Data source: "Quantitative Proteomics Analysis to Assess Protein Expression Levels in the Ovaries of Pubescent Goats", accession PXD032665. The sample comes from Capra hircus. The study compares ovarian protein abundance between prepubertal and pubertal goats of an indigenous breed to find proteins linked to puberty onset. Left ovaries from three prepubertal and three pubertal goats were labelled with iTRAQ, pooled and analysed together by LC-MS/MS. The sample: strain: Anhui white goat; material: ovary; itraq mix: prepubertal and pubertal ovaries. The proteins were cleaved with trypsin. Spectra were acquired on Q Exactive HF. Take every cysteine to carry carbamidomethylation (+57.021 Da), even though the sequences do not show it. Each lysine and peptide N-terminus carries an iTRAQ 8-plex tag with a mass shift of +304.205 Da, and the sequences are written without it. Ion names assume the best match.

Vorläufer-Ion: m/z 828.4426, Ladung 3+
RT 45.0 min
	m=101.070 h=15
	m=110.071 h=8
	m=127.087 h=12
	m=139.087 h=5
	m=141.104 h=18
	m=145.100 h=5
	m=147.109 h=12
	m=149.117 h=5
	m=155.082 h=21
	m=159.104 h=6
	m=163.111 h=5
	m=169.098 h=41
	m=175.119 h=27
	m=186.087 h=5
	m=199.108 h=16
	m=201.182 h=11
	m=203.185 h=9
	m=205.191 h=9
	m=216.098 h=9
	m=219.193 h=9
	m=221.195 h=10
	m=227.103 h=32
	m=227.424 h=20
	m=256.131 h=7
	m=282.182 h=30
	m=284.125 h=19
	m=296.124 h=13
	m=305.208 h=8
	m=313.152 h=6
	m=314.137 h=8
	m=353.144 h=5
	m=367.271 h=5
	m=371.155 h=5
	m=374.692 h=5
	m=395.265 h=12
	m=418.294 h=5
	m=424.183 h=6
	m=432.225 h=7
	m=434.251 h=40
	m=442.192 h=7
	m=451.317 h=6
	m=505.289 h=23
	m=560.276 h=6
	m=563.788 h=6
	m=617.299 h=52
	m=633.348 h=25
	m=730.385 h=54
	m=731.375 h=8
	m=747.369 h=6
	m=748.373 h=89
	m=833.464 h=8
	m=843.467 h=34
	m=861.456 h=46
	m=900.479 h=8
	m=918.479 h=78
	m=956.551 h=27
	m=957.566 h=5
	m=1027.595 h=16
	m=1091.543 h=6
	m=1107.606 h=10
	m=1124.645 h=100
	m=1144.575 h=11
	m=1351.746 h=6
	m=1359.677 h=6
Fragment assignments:
  101.070 imm Q
  127.087 internal GP-CO
  141.104 internal PA-CO
  155.082 internal GP
  169.098 internal PA
  175.119 y1
  186.087 internal GQ
  199.108 internal PE-CO
  216.098 internal SQ
  227.103 internal PE
  282.182 internal PAL
  284.125 internal GPE
  313.152 internal SQP
  371.155 internal GPES
  395.265 internal PALL
  432.225 y3
  434.251 b1
  442.192 internal PESQ
  505.289 b2
  560.276 y4
  617.299 y5
  633.348 b3
  730.385 y6
  748.373 b4
  833.464 a5
  843.467 y7
  861.456 b5
  900.479 b6-H2O
  918.479 b6
  956.551 y8
  1027.595 y9
  1107.606 y10-NH3
  1124.645 y10
  1144.575 b8
  1359.677 b10
Likeliest peptide: EAQDLGPESQPALLLGQQER, highly likely
Formula: C99[13C]7H175N30[15N]O37
Monoisotopic mass: 2482.2970 Da
Share of listed intensity explained: 81%
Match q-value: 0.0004
Observed mass: 2482.306 Da
Order not shown by the fragments: P7-E8, S9-Q10, Q18-E19